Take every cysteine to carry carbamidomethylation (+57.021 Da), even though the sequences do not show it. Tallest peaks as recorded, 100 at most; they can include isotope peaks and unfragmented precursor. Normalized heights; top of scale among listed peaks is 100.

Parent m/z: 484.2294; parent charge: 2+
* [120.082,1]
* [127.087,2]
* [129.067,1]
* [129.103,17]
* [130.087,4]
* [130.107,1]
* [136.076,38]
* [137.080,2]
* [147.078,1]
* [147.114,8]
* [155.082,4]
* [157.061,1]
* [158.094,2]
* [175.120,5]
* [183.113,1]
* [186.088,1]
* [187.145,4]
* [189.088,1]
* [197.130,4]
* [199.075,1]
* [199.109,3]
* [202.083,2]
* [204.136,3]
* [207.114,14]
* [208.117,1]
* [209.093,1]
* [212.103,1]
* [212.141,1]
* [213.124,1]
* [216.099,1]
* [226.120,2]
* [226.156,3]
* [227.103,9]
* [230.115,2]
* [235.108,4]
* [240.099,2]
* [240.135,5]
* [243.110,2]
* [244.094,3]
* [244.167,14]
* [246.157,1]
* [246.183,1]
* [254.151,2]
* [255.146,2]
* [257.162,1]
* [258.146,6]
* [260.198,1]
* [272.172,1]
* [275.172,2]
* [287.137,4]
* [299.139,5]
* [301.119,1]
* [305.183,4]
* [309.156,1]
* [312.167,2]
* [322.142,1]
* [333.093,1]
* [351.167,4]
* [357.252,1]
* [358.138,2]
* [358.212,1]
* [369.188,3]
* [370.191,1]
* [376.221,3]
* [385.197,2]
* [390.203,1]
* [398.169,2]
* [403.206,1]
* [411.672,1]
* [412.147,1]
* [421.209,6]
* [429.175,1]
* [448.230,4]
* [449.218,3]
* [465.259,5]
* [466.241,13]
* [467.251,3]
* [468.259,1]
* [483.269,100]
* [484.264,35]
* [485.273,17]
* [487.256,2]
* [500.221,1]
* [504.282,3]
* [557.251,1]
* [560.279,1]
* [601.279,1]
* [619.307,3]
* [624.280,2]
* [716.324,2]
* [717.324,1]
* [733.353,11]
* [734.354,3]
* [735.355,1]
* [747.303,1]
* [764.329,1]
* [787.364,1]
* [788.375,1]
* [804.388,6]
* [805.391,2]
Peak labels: 147.11 [y1], 204.14 [y2], 305.18 [y3], 376.22 [y4], 504.28 [y5], 619.31 [y6], 733.35 [y7], 804.39 [y8], 235.11 [b2], 764.33 [b7], 129.10 [y1-H2O], 130.09 [y1-NH3], 358.21 [y4-H2O], 487.26 [y5-NH3], 716.32 [y7-NH3], 787.36 [y8-NH3], 747.30 [b7-NH3], 207.11 [a2], 212.10 [internal ATG-H2O], 230.12 [internal ATG], 358.14 [internal NDQ], 429.18 [internal ANDQ], 136.08 [imm(Y)], 130.11 [y1-H2O M+1], 137.08 [imm(Y) M+1], 208.12 [a2 M+1], 717.32 [y7-NH3 M+1], 734.35 [y7 M+1], 735.36 [y7 M+2], 805.39 [y8 M+1]
Match: YANDQATGK
ID confidence: secure
PTMs: none
Theoretical neutral mass: 966.4407 Da
Mass error: +3.7 ppm
Explained intensity: 31%
Backbone bonds with an ion: 8 of 8
Precursor neutral mass: 966.444 Da
Order not fixed by the main ion series: none

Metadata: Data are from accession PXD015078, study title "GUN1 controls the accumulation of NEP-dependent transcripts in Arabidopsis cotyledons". The specimen is from Arabidopsis thaliana. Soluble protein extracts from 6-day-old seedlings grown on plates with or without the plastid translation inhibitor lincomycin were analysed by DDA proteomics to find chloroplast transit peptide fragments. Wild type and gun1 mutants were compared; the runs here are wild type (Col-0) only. Sample details: strain: Col-0; genotype: wild type; material: seedlings (cotyledons); treatment: lincomycin; time: 6 days after sowing; extract: soluble protein fraction. The protease used was trypsin. The mass spectrometer was Q Exactive.